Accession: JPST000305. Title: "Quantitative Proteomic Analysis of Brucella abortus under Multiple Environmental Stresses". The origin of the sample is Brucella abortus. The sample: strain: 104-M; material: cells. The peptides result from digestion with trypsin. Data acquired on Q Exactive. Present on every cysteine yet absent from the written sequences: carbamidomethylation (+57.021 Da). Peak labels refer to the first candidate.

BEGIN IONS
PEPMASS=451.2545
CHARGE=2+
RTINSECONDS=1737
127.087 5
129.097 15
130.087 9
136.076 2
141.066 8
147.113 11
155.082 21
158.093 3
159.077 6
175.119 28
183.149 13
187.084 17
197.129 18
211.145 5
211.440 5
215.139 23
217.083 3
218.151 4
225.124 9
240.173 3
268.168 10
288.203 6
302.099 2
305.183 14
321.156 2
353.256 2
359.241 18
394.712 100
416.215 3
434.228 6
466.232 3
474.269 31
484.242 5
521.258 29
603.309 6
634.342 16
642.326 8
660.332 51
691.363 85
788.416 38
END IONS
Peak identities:
y1: 147.113
y2: 218.151
y3: 305.183
y4: 434.228
y5: 521.258
y6: 634.342
y7: 691.363
y8: 788.416
y8^2+: 394.712
b2: 211.145
b3: 268.168
y1-17: 130.087
y4-18: 416.215
a2: 183.149
a3: 240.173
int. PG-28: 127.087
int. SA-18: 141.066
int. PG: 155.082
int. SA: 159.077
int. SE: 217.083
int. PGISE: 484.242
Proposed peptide: LPGISESAK
ID confidence: 0.99
Modified residues: none | Formula: C39H68N10O14 | Monoisotopic mass: 900.4916 Da | Error: +3.1 ppm | Explained intensity: 61% | Bonds covered: 8 of 8 | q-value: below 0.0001 | Protein: Succinate dehydrogenase flavoprotein subunit (sdhA, Q57AZ4) | Protein positions: 341-349 | Observed mass: 900.494 Da
Probable second peptide in the scan: ELGEDAIR [z=2] - y1 175.119, y2 288.203, y3 359.241, y4 474.269, y5 603.309, y6 660.332